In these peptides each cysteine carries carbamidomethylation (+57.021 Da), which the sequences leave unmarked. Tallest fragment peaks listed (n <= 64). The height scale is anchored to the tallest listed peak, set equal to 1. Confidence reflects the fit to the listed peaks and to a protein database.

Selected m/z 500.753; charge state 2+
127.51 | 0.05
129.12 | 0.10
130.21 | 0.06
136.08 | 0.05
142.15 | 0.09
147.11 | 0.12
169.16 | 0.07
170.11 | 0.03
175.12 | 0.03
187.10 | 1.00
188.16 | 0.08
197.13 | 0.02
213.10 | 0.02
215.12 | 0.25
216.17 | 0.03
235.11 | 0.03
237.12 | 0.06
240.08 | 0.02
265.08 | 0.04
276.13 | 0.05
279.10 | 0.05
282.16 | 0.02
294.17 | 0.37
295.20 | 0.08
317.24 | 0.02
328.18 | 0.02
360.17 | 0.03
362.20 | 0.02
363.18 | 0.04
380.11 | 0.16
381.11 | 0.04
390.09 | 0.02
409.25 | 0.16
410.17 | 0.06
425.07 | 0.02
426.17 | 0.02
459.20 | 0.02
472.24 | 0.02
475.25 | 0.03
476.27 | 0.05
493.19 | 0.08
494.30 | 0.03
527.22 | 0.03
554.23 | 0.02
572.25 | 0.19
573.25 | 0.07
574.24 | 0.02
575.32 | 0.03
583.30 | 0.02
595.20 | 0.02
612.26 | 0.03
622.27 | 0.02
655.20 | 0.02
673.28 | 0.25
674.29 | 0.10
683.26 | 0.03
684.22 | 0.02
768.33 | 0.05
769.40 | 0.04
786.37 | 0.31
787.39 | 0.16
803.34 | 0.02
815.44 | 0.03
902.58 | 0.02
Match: DVLTYDFK [confident, 99%]
Elemental formula: C47H69N9O15
Share of listed intensity explained: 67%
Taxon: Trichodesmium erythraeum
Precursor neutral mass: 999.491 Da
Residues the ladder does not order: D1-V2
Ion assignments: 147.11 y1, 294.17 y2, 409.25 y3, 572.25 y4, 673.28 y5, 786.37 y6, 215.12 b2, 328.18 b3, 129.12 y1-H2O, 276.13 y2-H2O, 554.23 y4-H2O, 768.33 y6-H2O, 197.13 b2-H2O, 187.10 a2, 136.08 imm. Y, 410.17 y3 isotope, 573.25 y4 isotope, 674.29 y5 isotope, 787.39 y6 isotope

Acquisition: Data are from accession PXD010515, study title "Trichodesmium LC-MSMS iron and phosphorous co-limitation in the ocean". Origin (species): Trichodesmium erythraeum IMS101. Peptides were produced with trypsin as the protease. Mass spectrometer: Orbitrap Fusion. Fragments were measured at unit resolution, so match them within 0.5 m/z.